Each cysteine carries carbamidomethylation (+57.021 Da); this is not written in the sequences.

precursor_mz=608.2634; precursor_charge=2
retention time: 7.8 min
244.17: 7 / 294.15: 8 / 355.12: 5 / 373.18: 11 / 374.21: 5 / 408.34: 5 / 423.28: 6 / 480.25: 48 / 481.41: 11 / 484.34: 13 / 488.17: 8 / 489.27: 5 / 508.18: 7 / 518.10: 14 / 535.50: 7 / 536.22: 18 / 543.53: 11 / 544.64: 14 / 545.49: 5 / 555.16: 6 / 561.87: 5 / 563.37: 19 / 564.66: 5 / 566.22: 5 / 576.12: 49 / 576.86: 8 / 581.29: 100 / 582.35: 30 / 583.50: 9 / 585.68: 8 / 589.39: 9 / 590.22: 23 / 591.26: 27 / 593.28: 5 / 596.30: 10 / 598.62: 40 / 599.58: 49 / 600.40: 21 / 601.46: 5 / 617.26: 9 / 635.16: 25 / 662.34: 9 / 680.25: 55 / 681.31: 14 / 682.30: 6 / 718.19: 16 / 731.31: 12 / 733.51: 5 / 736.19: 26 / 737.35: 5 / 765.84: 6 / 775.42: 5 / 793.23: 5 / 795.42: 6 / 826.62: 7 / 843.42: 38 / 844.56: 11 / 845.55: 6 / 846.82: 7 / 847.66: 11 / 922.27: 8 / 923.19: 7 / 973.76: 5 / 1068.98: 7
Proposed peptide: AGDEYVTGEM(+15.99)K (confident, 99%)
Molecular formula: C50H78N12O21S | Precursor error: -0.2 ppm | Explained intensity: 56% | Backbone bonds with an ion: 7 of 10 | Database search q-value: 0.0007 | From protein: Acetyl-coenzyme A synthetase (LEL_05856, A0A162K0H8) | Position in protein: 377-387
Fragment matches: 294.15 y2, 423.28 y3, 480.25 y4, 581.29 y5, 680.25 y6, 843.42 y7, 244.17 b3, 373.18 b4, 536.22 b5, 635.16 b6, 736.19 b7, 793.23 b8, 922.27 b9, 563.37 y5-H2O, 662.34 y6-H2O, 355.12 b4-H2O, 617.26 b6-H2O, 775.42 b8-H2O, 508.18 a5, 599.58 precursor-H2O++, 481.41 y4 M+1, 582.35 y5 M+1, 681.31 y6 M+1, 737.35 b7 M+1, 844.56 y7 M+1

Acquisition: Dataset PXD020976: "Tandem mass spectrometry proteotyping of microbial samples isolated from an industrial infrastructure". Proteolysis: trypsin. The instrument used was LTQ Orbitrap. Fragment m/z values are accurate only to about 0.5.